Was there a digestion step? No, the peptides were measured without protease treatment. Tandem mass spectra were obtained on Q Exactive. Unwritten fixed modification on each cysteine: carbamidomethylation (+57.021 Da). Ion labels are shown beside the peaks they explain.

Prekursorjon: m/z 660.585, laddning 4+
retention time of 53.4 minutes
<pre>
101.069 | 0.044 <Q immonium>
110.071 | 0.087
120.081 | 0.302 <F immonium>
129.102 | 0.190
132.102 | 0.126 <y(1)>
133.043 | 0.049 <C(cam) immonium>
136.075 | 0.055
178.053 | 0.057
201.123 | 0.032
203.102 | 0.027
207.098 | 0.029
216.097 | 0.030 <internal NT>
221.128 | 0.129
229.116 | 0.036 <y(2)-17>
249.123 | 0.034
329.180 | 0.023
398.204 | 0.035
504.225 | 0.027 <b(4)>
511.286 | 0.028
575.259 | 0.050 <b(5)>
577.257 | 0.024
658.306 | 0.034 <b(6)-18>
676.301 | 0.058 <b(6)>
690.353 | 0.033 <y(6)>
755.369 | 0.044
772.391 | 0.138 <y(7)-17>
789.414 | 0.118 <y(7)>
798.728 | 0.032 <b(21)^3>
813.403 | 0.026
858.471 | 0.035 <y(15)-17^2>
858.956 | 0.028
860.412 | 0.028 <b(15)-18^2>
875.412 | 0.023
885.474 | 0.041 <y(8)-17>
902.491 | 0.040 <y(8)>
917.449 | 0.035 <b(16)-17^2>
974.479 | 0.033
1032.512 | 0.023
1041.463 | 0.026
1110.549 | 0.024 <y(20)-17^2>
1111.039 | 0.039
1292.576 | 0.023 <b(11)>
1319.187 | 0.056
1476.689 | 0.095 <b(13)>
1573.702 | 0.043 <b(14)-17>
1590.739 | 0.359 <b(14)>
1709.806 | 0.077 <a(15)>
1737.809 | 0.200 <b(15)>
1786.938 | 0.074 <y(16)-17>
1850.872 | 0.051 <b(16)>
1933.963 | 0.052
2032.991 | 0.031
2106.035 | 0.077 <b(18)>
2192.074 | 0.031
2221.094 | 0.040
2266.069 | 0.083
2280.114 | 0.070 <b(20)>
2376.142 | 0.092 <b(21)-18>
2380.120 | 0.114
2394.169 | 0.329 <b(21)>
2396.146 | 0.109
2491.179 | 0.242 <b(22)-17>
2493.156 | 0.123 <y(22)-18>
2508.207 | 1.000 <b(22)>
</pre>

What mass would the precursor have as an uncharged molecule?
Take the m/z, subtract 1.00728, multiply what remains by 4, and you get 2638.311 Da.

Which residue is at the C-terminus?
Residue: leucine or isoleucine (L/I).

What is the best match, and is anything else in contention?
1. KCNTATCATQRLANFLVRSSNNL (0.99)

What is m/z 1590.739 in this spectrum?
For m/z 1590.739, the assignment is b(14): the first 14 residues (KCNTATCATQRLAN), charge 1+.

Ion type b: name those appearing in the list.
b4, b5, b6, b11, b13, b14, b15, b16, b18, b20, b21 and b22.

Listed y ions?
y1, y6, y7 and y8.